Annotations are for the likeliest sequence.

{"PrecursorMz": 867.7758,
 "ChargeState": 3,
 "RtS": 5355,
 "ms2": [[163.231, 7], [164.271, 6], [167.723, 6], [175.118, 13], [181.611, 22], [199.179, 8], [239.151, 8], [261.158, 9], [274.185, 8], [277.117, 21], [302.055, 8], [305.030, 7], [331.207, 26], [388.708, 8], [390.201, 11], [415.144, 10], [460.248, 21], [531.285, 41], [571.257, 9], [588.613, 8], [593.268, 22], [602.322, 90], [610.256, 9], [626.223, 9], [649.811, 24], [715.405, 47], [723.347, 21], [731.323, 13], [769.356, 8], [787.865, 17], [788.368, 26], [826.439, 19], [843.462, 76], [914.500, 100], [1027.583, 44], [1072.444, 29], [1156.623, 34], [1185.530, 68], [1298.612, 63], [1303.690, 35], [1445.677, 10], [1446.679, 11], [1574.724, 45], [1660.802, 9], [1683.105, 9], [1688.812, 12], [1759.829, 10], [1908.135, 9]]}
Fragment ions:
ion	m/z
y1 +R	175.118
y2 +V	274.185
y3 +G	331.207
y4 +Q[+0.9840]	460.248
y5 +A	531.285
y6 +A	602.322
y7 +L	715.405
y8 +Q	843.462
y9 +A	914.500
y10 +I	1027.583
y11 +E	1156.623
y12 +F	1303.690
b10	1072.444
b11 +I	1185.530
b11^2+	593.268
b12 +L	1298.612
b12^2+	649.811
b13 +F	1445.677
b13^2+	723.347
b14 +E	1574.724
b14^2+	787.865
y8-NH3	826.439
int(LF)	261.158
int(FE)	277.117
int(LFE)	390.201
int(PSDD)	415.144
b14^2+ isotope	788.368
b13 isotope	1446.679
Proposed peptide: GEEVSRPSDDILFEIAQLAAQ[+0.9840]GVR [almost certain, 99%]
Mass error: -1.0 ppm | Explained intensity: 84% | Bond coverage: 14 of 23 | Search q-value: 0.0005 | Neutral mass: 2600.306 Da | Residues whose order the peaks leave open: G1-D10

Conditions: Protease: trypsin. Peptides were fragmented with HCD and the spectra were recorded on Orbitrap Fusion Lumos.